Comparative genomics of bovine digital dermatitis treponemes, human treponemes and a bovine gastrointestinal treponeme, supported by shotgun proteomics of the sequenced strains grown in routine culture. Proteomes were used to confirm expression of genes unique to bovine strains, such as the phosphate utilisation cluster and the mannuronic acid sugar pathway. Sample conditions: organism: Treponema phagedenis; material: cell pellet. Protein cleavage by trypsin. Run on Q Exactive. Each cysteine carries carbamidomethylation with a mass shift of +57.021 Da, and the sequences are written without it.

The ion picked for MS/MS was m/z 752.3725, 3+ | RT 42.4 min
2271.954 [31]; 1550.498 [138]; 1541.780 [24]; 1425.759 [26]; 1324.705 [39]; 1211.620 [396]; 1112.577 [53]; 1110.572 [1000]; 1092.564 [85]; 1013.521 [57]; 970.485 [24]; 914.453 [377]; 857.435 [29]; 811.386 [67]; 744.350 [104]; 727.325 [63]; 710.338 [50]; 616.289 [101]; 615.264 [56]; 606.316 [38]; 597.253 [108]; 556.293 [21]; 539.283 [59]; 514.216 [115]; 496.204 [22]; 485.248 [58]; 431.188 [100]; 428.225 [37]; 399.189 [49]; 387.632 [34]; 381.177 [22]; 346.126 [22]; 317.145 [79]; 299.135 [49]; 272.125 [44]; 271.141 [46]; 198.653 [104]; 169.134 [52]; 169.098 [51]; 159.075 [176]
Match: SAGTPATEDTITPVGIQMGHGSK (almost certain)
Mods: none; Monoisotopic mass: 2254.0900 Da; Explained intensity: 75%; Bond coverage: 13 of 22; Protein: Flagellar basal-body rod protein FlgG (flgG, A0A0B7GX41); Order taken from the database: S1-A2, G3-T4, P5-D9, H20-K23
Annotation: 159.075 [b2] | 169.098 [int. PA] | 299.135 [b4-H2O] | 317.145 [b4] | 346.126 [int. TED] | 399.189 [int. PATE] | 428.225 [y4] | 485.248 [y5] | 514.216 [int. PATED] | 606.316 [y12++] | 615.264 [int. PATEDT] | 616.289 [y6] | 727.325 [y7-NH3] | 744.350 [y7] | 857.435 [y8] | 914.453 [y9] | 1013.521 [y10] | 1092.564 [y11-H2O] | 1110.572 [y11] | 1211.620 [y12] | 1324.705 [y13] | 1425.759 [y14]